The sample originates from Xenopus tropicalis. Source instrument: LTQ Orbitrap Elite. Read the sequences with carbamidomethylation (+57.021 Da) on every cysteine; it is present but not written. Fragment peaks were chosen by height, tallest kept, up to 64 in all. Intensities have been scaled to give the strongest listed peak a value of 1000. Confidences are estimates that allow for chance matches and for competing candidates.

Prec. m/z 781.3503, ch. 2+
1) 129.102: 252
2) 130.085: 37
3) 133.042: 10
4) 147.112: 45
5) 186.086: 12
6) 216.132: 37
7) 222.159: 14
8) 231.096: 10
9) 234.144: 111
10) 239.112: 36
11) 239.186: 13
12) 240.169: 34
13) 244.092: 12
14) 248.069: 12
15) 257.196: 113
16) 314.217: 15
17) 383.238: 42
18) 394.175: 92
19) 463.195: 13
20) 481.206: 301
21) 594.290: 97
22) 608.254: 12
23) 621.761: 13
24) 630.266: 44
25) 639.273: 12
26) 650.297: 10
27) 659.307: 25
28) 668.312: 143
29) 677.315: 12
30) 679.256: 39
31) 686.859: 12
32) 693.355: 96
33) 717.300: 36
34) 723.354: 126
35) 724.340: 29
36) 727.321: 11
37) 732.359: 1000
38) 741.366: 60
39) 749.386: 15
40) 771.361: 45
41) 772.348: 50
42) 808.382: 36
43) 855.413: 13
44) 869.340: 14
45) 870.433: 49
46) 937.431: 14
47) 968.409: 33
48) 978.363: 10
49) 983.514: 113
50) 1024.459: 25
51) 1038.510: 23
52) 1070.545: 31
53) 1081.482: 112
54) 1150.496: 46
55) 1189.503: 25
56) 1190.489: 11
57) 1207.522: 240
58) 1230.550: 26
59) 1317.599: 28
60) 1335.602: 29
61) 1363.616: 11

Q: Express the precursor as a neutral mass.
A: In daltons, 1560.686, from (m/z − 1.00728) × 2.

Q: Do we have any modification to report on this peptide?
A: Yes, it carries phosphorylation on S4.

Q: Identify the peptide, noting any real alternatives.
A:
* KKGS[Phospho]GSEDVISCSK (almost certain)

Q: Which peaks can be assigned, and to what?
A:
732.359	prec-H3PO4^2+
129.102	y1-H2O
1207.522	y12-H3PO4
668.312	y13-H3PO4^2+
983.514	b10-H3PO4
257.196	b2
1081.482	b10
234.144	y2
594.290	y5
693.355	y6
394.175	y3
772.348	prec-H2O^2+
870.433	b9-H3PO4
1150.496	b11-H2O
771.361	b8-H3PO4
147.112	y1
383.238	b4-H3PO4
216.132	y2-H2O
130.085	y1-NH3
808.382	y7
717.300	y13^2+
240.169	b2-NH3
968.409	b9
1070.545	b11-H3PO4
1335.602	y13-H3PO4
1317.599	b13-H3PO4
659.307	b13-H3PO4^2+
1024.459	y9
314.217	b3
937.431	y8
869.340	b8
463.195	y4-H2O
239.186	b2-H2O
248.069	internal-SC
133.042	C(cam) immonium

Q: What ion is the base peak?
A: What appears at m/z 732.359 is prec-H3PO4^2+, namely the whole peptide after loss of phosphoric acid.